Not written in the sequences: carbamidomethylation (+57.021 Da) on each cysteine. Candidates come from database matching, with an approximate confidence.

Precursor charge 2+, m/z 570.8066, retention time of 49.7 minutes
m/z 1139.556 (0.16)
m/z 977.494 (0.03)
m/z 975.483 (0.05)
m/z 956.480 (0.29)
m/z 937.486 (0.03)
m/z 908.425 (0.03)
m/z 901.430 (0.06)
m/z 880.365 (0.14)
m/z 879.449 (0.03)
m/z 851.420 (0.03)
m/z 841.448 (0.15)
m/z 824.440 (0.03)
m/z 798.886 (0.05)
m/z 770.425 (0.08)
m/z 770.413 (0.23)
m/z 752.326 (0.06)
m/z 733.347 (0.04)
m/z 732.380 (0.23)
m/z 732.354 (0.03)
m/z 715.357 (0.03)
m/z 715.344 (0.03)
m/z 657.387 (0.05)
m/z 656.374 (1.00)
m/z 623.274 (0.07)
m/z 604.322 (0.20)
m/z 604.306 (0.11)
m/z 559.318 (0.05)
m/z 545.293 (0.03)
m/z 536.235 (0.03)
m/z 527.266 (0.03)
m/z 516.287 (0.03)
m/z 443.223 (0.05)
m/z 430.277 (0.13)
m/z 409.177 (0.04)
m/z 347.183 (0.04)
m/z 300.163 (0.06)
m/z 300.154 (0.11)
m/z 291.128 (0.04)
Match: ALDANPEALAR
Confidence: firm
PTMs: none; Elemental formula: C48H81N15O17; Theoretical neutral mass: 1139.5935 Da; Mass error: +4.5 ppm; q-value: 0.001; Protein match: Holin (A0A6M4B9V0); Measured neutral mass: 1139.599 Da; Specificity: one end was not made by the enzyme
Ions assigned: b3 at 300.154 | y4 at 430.277 | y5 at 559.318 | y6 at 656.374 | y7 at 770.413 | y8 at 841.448 | y9 at 956.480

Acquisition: The sample was digested using trypsin. Spectrometer: timsTOF HT.